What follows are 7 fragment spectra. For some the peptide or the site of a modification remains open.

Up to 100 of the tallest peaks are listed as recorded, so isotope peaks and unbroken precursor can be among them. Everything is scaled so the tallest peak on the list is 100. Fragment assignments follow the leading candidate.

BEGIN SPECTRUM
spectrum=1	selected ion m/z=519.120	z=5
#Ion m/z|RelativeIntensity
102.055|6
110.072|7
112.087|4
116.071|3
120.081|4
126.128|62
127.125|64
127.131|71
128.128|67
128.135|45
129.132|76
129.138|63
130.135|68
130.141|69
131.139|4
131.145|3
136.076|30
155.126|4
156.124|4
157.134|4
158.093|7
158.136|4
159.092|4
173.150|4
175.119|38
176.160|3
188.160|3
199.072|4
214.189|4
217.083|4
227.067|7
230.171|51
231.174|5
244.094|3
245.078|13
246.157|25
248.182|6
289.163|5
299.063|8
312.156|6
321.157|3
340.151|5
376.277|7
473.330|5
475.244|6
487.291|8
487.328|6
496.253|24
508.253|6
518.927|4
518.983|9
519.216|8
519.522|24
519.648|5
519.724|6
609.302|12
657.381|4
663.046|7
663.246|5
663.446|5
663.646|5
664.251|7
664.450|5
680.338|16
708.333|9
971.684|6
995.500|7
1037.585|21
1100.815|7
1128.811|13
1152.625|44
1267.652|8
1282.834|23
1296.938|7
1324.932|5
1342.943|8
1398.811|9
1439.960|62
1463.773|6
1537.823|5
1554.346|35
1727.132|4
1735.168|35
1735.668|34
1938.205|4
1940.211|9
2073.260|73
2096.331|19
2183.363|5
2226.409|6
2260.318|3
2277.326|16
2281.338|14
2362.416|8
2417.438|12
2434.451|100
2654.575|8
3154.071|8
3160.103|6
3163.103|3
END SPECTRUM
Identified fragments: {"175.119": "y1", "496.253": "y4", "708.333": "y6", "1152.625": "y8", "1267.652": "y9", "1463.773": "y11", "1128.811": "b4", "1324.932": "b6", "1439.960": "b7", "2096.331": "b11", "2183.363": "b12", "158.093": "y1-NH3", "321.157": "y2-NH3", "1100.815": "a4", "1296.938": "a6", "312.156": "internal PVN(+0.98)", "657.381": "internal N(+0.98)SK(+229.16)P", "112.087": "R-NH3 immonium", "136.076": "Y immonium", "230.171": "whole tag", "126.128": "reporter ion", "127.125": "reporter ion", "127.131": "reporter ion", "128.128": "reporter ion", "128.135": "reporter ion", "129.132": "reporter ion", "129.138": "reporter ion", "130.135": "reporter ion", "130.141": "reporter ion", "131.139": "reporter ion", "131.145": "reporter ion", "231.174": "whole tag isotope"}
Assignment: (+229.16)-IK(+229.16)AK(+229.16)PVN(+0.98)SK(+229.16)PDSAYR (high)

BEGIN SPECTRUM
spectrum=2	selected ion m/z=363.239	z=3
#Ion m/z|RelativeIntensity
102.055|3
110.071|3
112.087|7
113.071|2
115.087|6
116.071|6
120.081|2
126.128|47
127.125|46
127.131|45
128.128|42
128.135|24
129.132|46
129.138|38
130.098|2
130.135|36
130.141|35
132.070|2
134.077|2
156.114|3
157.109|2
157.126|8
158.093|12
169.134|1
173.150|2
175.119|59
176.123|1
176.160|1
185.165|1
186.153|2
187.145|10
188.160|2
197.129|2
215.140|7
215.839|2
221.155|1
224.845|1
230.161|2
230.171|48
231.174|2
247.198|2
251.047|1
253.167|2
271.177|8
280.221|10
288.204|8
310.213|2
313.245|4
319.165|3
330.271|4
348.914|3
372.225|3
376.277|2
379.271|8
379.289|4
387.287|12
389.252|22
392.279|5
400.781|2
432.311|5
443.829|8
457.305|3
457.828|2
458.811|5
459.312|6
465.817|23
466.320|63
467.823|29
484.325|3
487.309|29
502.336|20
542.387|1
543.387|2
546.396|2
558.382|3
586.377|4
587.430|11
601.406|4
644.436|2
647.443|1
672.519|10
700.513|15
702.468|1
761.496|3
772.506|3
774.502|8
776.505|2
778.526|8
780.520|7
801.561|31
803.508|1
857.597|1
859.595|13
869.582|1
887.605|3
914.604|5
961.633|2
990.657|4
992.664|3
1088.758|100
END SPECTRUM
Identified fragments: {"175.119": "y1", "288.204": "y2", "389.252": "y3", "502.336": "y4", "601.406": "y5", "487.309": "b2", "586.377": "b3", "457.305": "b6++", "157.109": "y1-H2O", "158.093": "y1-NH3", "271.177": "y2-NH3", "372.225": "y3-NH3", "484.325": "y4-H2O", "330.271": "a1", "459.312": "a2", "558.382": "a3", "102.055": "E immonium", "112.087": "R-NH3 immonium", "230.171": "whole tag", "126.128": "reporter ion", "127.125": "reporter ion", "127.131": "reporter ion", "128.128": "reporter ion", "128.135": "reporter ion", "129.132": "reporter ion", "129.138": "reporter ion", "130.135": "reporter ion", "130.141": "reporter ion", "176.123": "y1 isotope", "231.174": "whole tag isotope"}
Assignment: K(+229.16)EVLTLR (medium)

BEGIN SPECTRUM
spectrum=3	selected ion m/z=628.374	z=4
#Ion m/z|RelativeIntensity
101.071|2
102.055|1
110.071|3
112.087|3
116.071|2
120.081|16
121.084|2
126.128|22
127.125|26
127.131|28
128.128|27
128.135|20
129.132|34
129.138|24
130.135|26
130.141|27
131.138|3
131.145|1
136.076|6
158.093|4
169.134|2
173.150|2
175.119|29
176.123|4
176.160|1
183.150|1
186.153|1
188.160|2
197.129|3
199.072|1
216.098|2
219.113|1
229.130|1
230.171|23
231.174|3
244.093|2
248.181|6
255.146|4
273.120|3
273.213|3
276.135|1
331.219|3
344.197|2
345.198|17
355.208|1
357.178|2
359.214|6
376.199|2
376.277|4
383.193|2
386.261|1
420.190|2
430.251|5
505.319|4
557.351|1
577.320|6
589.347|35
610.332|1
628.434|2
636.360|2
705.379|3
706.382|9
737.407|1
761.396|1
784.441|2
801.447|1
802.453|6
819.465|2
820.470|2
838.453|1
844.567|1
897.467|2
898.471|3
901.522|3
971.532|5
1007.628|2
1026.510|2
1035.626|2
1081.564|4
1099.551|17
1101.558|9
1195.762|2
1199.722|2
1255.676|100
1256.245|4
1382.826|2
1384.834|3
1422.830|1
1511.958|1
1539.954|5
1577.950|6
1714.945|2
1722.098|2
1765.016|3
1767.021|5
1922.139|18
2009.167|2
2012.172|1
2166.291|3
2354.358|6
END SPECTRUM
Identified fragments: {"175.119": "y1", "589.347": "y5", "761.396": "y7", "971.532": "y9", "2166.291": "y15", "345.198": "b1", "1035.626": "b5", "1539.954": "b7", "1922.139": "b11", "158.093": "y1-NH3", "229.130": "y2-NH3", "376.199": "y3-NH3", "1007.628": "a5", "1511.958": "a7", "344.197": "internal PVF", "383.193": "internal PIGD", "112.087": "R-NH3 immonium", "120.081": "F immonium", "136.076": "Y immonium", "230.171": "whole tag", "126.128": "reporter ion", "127.125": "reporter ion", "127.131": "reporter ion", "128.128": "reporter ion", "128.135": "reporter ion", "129.132": "reporter ion", "129.138": "reporter ion", "130.135": "reporter ion", "130.141": "reporter ion", "131.138": "reporter ion", "131.145": "reporter ion", "121.084": "F immonium isotope", "176.123": "y1 isotope", "231.174": "whole tag isotope"}
Assignment: (+229.16)-N(+0.98)GK(+229.16)LYFK(+229.16)PIGDPVFAR (fairly high)

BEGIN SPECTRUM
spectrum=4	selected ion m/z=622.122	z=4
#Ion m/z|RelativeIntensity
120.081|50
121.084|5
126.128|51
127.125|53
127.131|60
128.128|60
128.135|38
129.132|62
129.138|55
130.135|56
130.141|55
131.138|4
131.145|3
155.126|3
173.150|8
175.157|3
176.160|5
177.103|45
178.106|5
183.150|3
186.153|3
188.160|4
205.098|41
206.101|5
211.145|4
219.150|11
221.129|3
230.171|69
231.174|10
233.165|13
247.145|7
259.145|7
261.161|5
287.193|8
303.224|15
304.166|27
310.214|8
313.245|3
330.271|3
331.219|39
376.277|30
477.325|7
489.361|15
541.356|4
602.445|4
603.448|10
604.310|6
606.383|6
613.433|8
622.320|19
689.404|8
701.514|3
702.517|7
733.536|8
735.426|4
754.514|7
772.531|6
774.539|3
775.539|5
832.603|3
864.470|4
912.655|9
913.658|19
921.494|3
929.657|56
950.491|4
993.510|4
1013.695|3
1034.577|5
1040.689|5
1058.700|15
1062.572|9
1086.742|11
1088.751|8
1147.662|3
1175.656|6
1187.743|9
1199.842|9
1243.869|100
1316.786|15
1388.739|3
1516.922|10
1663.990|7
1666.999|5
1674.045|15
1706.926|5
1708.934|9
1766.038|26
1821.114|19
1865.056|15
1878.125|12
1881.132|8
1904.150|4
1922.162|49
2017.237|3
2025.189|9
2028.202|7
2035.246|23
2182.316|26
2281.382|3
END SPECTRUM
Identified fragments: {"376.277": "y1", "733.536": "y2", "832.603": "y3", "929.657": "y4", "1058.700": "y5", "1187.743": "y6", "1316.786": "y7", "1674.045": "y8", "1821.114": "y9", "1922.162": "y10", "2035.246": "y11", "2182.316": "y12", "2281.382": "y13", "205.098": "b2", "304.166": "b3", "1040.689": "y5-H2O", "1904.150": "y10-H2O", "2017.237": "y11-H2O", "177.103": "a2", "219.150": "internal FV-CO", "233.165": "internal FI-CO", "247.145": "internal FV", "261.161": "internal FI", "606.383": "internal TFK(+229.16)", "735.426": "internal TFK(+229.16)E", "120.081": "F immonium", "230.171": "whole tag", "126.128": "reporter ion", "127.125": "reporter ion", "127.131": "reporter ion", "128.128": "reporter ion", "128.135": "reporter ion", "129.132": "reporter ion", "129.138": "reporter ion", "130.135": "reporter ion", "130.141": "reporter ion", "131.138": "reporter ion", "131.145": "reporter ion", "121.084": "F immonium isotope", "178.106": "a2 isotope", "206.101": "b2 isotope", "231.174": "whole tag isotope"}
Assignment: GFVFITFK(+229.16)EEEPVK(+229.16)K(+229.16) (high)

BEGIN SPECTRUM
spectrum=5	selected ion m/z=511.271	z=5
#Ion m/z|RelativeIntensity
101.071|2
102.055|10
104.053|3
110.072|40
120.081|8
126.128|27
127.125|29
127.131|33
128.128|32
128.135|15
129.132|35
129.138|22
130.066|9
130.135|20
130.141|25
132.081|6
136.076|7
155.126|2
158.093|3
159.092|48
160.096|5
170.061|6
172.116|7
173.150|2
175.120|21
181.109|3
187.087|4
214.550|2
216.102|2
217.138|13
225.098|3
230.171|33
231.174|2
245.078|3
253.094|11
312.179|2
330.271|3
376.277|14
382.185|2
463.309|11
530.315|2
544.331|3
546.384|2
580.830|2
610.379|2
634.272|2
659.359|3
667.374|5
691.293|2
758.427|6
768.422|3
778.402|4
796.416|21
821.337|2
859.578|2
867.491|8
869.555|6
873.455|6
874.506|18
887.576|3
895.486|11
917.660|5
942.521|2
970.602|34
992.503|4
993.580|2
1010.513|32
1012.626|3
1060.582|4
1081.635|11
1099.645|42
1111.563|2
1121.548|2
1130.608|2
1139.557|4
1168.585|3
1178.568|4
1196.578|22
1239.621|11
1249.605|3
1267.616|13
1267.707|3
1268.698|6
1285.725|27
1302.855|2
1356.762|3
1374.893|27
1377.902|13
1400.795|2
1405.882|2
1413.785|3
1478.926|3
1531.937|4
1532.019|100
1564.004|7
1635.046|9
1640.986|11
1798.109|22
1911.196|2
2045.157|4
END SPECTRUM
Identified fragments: {"175.120": "y1", "312.179": "y2", "869.555": "y5", "970.602": "y6", "1099.645": "y7", "1285.725": "y8", "1356.762": "y9", "1413.785": "y10", "253.094": "b2", "667.374": "b4", "796.416": "b5", "895.486": "b6", "1010.513": "b7", "1139.557": "b8", "1196.578": "b9", "1267.616": "b10", "158.093": "y1-NH3", "382.185": "y3-NH3", "1081.635": "y7-H2O", "1267.707": "y8-H2O", "1268.698": "y8-NH3", "778.402": "b5-H2O", "992.503": "b7-H2O", "1121.548": "b8-H2O", "1178.568": "b9-H2O", "1249.605": "b10-H2O", "225.098": "a2", "768.422": "a5", "867.491": "a6", "1111.563": "a8", "1168.585": "a9", "1239.621": "a10", "245.078": "internal DE", "530.315": "internal DGK(+229.16)", "544.331": "internal GK(+229.16)E", "659.359": "internal DGK(+229.16)E", "102.055": "E immonium", "110.072": "H immonium", "159.092": "W immonium", "230.171": "whole tag", "126.128": "reporter ion", "127.125": "reporter ion", "127.131": "reporter ion", "128.128": "reporter ion", "128.135": "reporter ion", "129.132": "reporter ion", "129.138": "reporter ion", "130.135": "reporter ion", "130.141": "reporter ion", "160.096": "W immonium isotope", "231.174": "whole tag isotope"}
Assignment: HDGK(+229.16)EVDEGAWETK(+229.16)ISHR (high)

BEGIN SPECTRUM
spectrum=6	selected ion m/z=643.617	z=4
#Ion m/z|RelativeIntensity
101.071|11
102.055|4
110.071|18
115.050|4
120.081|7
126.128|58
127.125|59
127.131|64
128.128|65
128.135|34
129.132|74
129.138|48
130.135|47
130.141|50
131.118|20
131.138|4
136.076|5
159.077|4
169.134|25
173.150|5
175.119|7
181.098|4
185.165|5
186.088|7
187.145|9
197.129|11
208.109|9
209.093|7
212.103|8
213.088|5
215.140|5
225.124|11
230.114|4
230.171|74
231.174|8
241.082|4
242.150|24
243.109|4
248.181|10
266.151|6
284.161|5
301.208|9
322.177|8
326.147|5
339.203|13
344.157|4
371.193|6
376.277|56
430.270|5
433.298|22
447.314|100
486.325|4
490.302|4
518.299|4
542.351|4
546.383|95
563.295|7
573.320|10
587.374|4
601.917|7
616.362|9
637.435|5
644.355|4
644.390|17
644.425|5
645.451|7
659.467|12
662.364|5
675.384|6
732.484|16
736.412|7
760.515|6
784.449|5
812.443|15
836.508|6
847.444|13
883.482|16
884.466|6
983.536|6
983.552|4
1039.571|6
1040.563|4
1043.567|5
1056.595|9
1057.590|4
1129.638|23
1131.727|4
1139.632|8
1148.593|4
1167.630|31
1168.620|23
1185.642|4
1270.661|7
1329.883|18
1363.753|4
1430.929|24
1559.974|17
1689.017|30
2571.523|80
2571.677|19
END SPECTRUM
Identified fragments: {"376.277": "y1", "447.314": "y2", "546.383": "y3", "659.467": "y4", "760.515": "y5", "983.552": "y18++", "339.203": "b3", "1185.642": "b12", "208.109": "b2-H2O", "209.093": "b2-NH3", "322.177": "b3-NH3", "518.299": "b5-NH3", "675.384": "b7-H2O", "812.443": "b8-H2O", "883.482": "b9-H2O", "884.466": "b9-NH3", "983.536": "b10-NH3", "1039.571": "b11-H2O", "1167.630": "b12-H2O", "1363.753": "b14-H2O", "101.071": "a1", "243.109": "internal GGQ", "266.151": "internal PVS-H2O", "284.161": "internal PVS", "344.157": "internal TGGQ", "563.295": "internal PVASHA", "110.071": "H immonium", "230.171": "whole tag", "126.128": "reporter ion", "127.125": "reporter ion", "127.131": "reporter ion", "128.128": "reporter ion", "128.135": "reporter ion", "129.132": "reporter ion", "129.138": "reporter ion", "130.135": "reporter ion", "130.141": "reporter ion", "131.138": "reporter ion", "231.174": "whole tag isotope"}
Assignment: QPIPVASHAVGQPVSTGGQTLVAK(+229.16) (fairly high)

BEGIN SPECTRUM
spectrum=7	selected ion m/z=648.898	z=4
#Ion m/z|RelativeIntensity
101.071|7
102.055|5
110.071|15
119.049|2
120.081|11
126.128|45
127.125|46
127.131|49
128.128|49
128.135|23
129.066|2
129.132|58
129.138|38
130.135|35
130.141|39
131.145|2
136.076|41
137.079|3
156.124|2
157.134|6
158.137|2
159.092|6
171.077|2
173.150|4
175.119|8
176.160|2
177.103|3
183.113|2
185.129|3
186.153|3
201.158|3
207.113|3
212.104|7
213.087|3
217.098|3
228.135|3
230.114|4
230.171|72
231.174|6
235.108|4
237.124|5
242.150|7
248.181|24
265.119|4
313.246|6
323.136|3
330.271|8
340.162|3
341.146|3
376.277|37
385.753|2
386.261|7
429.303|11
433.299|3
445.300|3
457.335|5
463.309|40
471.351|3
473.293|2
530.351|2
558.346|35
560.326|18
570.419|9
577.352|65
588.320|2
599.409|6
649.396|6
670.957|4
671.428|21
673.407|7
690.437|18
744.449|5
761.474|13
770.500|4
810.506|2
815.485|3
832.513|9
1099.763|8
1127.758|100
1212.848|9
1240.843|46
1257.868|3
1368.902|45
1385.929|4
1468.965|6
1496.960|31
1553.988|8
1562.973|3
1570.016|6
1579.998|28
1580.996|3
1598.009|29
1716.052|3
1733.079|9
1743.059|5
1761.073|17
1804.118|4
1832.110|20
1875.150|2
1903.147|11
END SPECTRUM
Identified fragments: {"376.277": "y1", "463.309": "y2", "577.352": "y3", "690.437": "y4", "761.474": "y5", "832.513": "y6", "429.303": "b2", "558.346": "b3", "671.428": "b4", "770.500": "b5", "385.753": "b5++", "1127.758": "b6", "1240.843": "b7", "1368.902": "b8", "1496.960": "b9", "1598.009": "b10", "1761.073": "b11", "1832.110": "b12", "1903.147": "b13", "445.300": "y2-H2O", "560.326": "y3-NH3", "673.407": "y4-NH3", "744.449": "y5-NH3", "815.485": "y6-NH3", "1579.998": "b10-H2O", "1743.059": "b11-H2O", "330.271": "a1", "530.351": "a3", "1099.763": "a6", "1212.848": "a7", "1468.965": "a9", "1570.016": "a10", "1733.079": "a11", "1804.118": "a12", "1875.150": "a13", "157.134": "internal AL-CO", "185.129": "internal AL", "207.113": "internal YA-CO", "212.104": "internal QT-H2O", "228.135": "internal LN", "230.114": "internal QT", "235.108": "internal YA", "237.124": "internal TY-CO", "242.150": "internal LQ", "265.119": "internal TY", "457.335": "internal VK(+229.16)", "471.351": "internal K(+229.16)L", "570.419": "internal LVK(+229.16)", "599.409": "internal K(+229.16)LQ", "101.071": "Q immonium", "102.055": "E immonium", "136.076": "Y immonium", "230.171": "whole tag", "126.128": "reporter ion", "127.125": "reporter ion", "127.131": "reporter ion", "128.128": "reporter ion", "128.135": "reporter ion", "129.132": "reporter ion", "129.138": "reporter ion", "130.135": "reporter ion", "130.141": "reporter ion", "131.145": "reporter ion", "137.079": "Y immonium isotope", "231.174": "whole tag isotope", "1580.996": "b10-H2O isotope"}
Assignment: K(+229.16)AELVK(+229.16)LQQTYAALNSK(+229.16) (high)

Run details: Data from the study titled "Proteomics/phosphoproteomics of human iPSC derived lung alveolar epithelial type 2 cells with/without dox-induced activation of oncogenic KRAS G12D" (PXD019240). The sample was sourced from Homo sapiens. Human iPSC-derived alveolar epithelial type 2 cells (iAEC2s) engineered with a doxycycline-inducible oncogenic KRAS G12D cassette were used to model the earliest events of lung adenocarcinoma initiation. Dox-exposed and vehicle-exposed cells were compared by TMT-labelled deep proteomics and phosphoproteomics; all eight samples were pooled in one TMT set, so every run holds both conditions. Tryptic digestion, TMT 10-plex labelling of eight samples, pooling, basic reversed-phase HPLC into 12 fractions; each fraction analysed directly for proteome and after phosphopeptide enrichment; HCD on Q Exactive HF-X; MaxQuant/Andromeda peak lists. The digesting enzyme was trypsin. Acquisition was done on Q Exactive HF-X. Peaks come from MaxQuant's processed lists, in which most multiply charged fragments are given as 1+.